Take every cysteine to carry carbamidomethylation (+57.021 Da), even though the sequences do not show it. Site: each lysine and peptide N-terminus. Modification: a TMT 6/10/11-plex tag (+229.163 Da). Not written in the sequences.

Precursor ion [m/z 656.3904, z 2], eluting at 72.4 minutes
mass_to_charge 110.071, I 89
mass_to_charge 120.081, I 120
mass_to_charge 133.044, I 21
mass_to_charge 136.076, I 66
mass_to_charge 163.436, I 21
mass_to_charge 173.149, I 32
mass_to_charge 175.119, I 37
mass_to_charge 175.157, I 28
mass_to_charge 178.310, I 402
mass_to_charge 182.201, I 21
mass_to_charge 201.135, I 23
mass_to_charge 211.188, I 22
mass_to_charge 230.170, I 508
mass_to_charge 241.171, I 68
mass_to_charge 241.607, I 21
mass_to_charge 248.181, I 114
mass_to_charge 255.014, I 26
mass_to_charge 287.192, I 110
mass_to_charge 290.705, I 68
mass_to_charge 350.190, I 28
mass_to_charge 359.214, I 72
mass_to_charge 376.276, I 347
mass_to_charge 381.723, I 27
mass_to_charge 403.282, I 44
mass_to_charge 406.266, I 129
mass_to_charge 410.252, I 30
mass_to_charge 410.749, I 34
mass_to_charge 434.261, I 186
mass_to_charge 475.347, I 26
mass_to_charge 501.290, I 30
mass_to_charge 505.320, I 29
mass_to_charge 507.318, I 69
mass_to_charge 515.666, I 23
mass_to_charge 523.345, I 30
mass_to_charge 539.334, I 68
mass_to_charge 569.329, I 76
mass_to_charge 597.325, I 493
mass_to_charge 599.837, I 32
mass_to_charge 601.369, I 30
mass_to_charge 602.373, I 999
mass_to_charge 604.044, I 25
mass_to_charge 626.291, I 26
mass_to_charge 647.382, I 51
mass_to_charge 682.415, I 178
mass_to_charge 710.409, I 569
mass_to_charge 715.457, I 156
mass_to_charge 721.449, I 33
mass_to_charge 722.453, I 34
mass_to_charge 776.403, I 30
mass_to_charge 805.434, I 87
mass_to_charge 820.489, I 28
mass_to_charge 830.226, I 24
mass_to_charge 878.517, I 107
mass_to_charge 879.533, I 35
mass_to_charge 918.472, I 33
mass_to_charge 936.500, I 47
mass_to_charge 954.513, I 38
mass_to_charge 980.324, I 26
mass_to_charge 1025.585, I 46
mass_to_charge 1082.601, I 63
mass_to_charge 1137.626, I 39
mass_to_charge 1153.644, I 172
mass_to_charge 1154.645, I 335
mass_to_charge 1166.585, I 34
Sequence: GFYIPEK
Match confidence: firm
Chemical formula: C58[13C]8H100N10[15N]2O15 | Calculated monoisotopic mass: 1310.7640 Da | Precursor mass error: +1.7 ppm | Backbone bonds with an ion: 6 of 6 | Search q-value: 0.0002 | Neutral mass: 1310.766 Da | Order taken from the database: none
Peak labels:
mass_to_charge 110.071, I 89, ion ?
mass_to_charge 120.081, I 120, ion Imm-F
mass_to_charge 133.044, I 21, ion ?
mass_to_charge 136.076, I 66, ion Imm-Y
mass_to_charge 163.436, I 21, ion ?
mass_to_charge 173.149, I 32, ion ?
mass_to_charge 175.119, I 37, ion ?
mass_to_charge 175.157, I 28, ion ?
mass_to_charge 178.310, I 402, ion ?
mass_to_charge 182.201, I 21, ion ?
mass_to_charge 201.135, I 23, ion ?
mass_to_charge 211.188, I 22, ion ?
mass_to_charge 230.170, I 508, ion cleaved tag
mass_to_charge 241.171, I 68, ion ?
mass_to_charge 241.607, I 21, ion ?
mass_to_charge 248.181, I 114, ion ?
mass_to_charge 255.014, I 26, ion ?
mass_to_charge 287.192, I 110, ion b1
mass_to_charge 290.705, I 68, ion ?
mass_to_charge 350.190, I 28, ion ?
mass_to_charge 359.214, I 72, ion ?
mass_to_charge 376.276, I 347, ion y1
mass_to_charge 381.723, I 27, ion ?
mass_to_charge 403.282, I 44, ion ?
mass_to_charge 406.266, I 129, ion a2
mass_to_charge 410.252, I 30, ion ?
mass_to_charge 410.749, I 34, ion ?
mass_to_charge 434.261, I 186, ion b2
mass_to_charge 475.347, I 26, ion ?
mass_to_charge 501.290, I 30, ion ?
mass_to_charge 505.320, I 29, ion y2
mass_to_charge 507.318, I 69, ion ?
mass_to_charge 515.666, I 23, ion ?
mass_to_charge 523.345, I 30, ion ?
mass_to_charge 539.334, I 68, ion ?
mass_to_charge 569.329, I 76, ion a3
mass_to_charge 597.325, I 493, ion b3
mass_to_charge 599.837, I 32, ion ?
mass_to_charge 601.369, I 30, ion ?
mass_to_charge 602.373, I 999, ion y3
mass_to_charge 604.044, I 25, ion ?
mass_to_charge 626.291, I 26, ion ?
mass_to_charge 647.382, I 51, ion precursor-H2O++
mass_to_charge 682.415, I 178, ion a4
mass_to_charge 710.409, I 569, ion b4
mass_to_charge 715.457, I 156, ion y4
mass_to_charge 721.449, I 33, ion ?
mass_to_charge 722.453, I 34, ion ?
mass_to_charge 776.403, I 30, ion ?
mass_to_charge 805.434, I 87, ion ?
mass_to_charge 820.489, I 28, ion ?
mass_to_charge 830.226, I 24, ion ?
mass_to_charge 878.517, I 107, ion y5
mass_to_charge 879.533, I 35, ion ?
mass_to_charge 918.472, I 33, ion ?
mass_to_charge 936.500, I 47, ion b6
mass_to_charge 954.513, I 38, ion ?
mass_to_charge 980.324, I 26, ion ?
mass_to_charge 1025.585, I 46, ion y6
mass_to_charge 1082.601, I 63, ion ?
mass_to_charge 1137.626, I 39, ion ?
mass_to_charge 1153.644, I 172, ion ?
mass_to_charge 1154.645, I 335, ion ?
mass_to_charge 1166.585, I 34, ion ?

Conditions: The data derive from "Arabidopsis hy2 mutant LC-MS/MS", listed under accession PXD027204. The sample was sourced from Arabidopsis thaliana. Sample details: strain: Col-4; material: seedlings; genotype: wild type; medium: half-strength Murashige and Skoog, 1% sucrose, agar; fraction: 5. Cleavage enzyme: trypsin. Note that the data were acquired on Orbitrap Fusion Lumos with HCD fragmentation.